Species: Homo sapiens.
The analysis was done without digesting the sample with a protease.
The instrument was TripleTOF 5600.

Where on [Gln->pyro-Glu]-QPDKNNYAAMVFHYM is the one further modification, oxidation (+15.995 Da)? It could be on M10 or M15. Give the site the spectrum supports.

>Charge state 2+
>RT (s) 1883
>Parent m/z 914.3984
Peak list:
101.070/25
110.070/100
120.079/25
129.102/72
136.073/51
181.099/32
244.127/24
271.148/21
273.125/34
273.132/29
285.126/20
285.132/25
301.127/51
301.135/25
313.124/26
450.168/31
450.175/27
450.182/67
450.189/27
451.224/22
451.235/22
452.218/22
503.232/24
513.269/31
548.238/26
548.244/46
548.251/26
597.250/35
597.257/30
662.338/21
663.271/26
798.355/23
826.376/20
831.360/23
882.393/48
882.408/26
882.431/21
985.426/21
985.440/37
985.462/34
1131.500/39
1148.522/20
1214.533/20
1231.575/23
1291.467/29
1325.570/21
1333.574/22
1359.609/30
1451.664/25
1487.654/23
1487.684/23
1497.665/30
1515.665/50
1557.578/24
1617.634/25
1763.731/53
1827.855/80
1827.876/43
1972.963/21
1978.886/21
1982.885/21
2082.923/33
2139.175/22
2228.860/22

Site = M10; peptide = [Gln->pyro-Glu]-QPDKNNYAAM[Oxidation]VFHYM. Judged by y(3) at 450.182, y(4) at 597.250 and b(13) at 1515.665, the fit is to M10 and not to M15.

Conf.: near certain, 99%
Marked peaks: 110.070 (immonium H); 450.182 (y(3)); 136.073 (immonium Y); 1515.665 (b(13)); 882.393 (parent-CH4SO++); 548.244 (b(5)-H2O); 985.440 (b(9)); 597.250 (y(4)); 181.099 (a(2)); 1497.665 (b(13)-H2O); 663.271 (b(6)-NH3); 313.124 (y(2)); 120.079 (immonium F); 1451.664 (b(13)-CH4SO); 101.070 (immonium Q); 1487.654 (y(12)-NH3); 1487.684 (a(13)); 831.360 (b(14)-NH3++); 1231.575 (b(11)); 452.218 (b(4)); 985.426 (y(8)); 1148.522 (y(9)); 1214.533 (b(11)-NH3)